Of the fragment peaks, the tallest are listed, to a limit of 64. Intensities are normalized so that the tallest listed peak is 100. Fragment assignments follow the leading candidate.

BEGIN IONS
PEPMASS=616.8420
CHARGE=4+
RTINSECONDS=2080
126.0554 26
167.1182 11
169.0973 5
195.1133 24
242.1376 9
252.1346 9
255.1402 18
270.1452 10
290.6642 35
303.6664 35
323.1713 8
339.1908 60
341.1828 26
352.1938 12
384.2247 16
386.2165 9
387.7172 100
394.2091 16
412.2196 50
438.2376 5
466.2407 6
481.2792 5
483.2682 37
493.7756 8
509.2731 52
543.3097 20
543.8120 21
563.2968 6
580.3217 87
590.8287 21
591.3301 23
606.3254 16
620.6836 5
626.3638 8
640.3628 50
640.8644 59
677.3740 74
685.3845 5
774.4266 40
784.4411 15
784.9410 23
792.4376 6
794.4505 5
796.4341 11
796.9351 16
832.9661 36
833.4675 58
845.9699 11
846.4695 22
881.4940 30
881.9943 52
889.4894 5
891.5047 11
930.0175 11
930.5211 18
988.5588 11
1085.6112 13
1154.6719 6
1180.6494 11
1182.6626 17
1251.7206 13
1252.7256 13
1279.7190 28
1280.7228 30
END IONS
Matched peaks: y3 +PNR = 386.2165, y4 +P = 483.2682, y4^2+ = 242.1376, y5 +P = 580.3217, y5^2+ = 290.6642, y6 +P = 677.3740, y6^2+ = 339.1908, y7 +P = 774.4266, y7^2+ = 387.7172, y15^2+ = 784.4411, y16^2+ +P = 832.9661, y17^2+ +P = 881.4940, y18^2+ +P = 930.0175, b2 +AP = 169.0973, b3 +T = 270.1452, b4 +A = 341.1828, b5 +A = 412.2196, b6 +P = 509.2731, b7 +P = 606.3254, b17^2+ = 796.4341, b18^2+ +V = 845.9699, y4-NH3 = 466.2407, y5-NH3 = 563.2968, b3-H2O = 252.1346, b4-H2O = 323.1713, b5-H2O = 394.2091, a5 = 384.2247, a6 = 481.2792, int PP-CO = 167.1182, int PP = 195.1133, int PTAAP = 438.2376, y15^2+ isotope = 784.9410, b17^2+ isotope = 796.9351, y16^2+ isotope = 833.4675, b18^2+ isotope = 846.4695, y17^2+ isotope = 881.9943, y18^2+ isotope = 930.5211
Peptide candidates:
1. APTAAPPPPPPSRPSVAVPPPPPNR [secure]
Formula: C113H178N32O30
Monoisotopic mass: 2463.3387 Da
Intensity explained: 68%
Bonds covered: 15 of 24
Species: Homo sapiens
Order not shown by the fragments: A1-P2, P11-A17, P23-R25

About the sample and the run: Sample: Homo sapiens. Digested with trypsin. MS2 fragmentation method: HCD.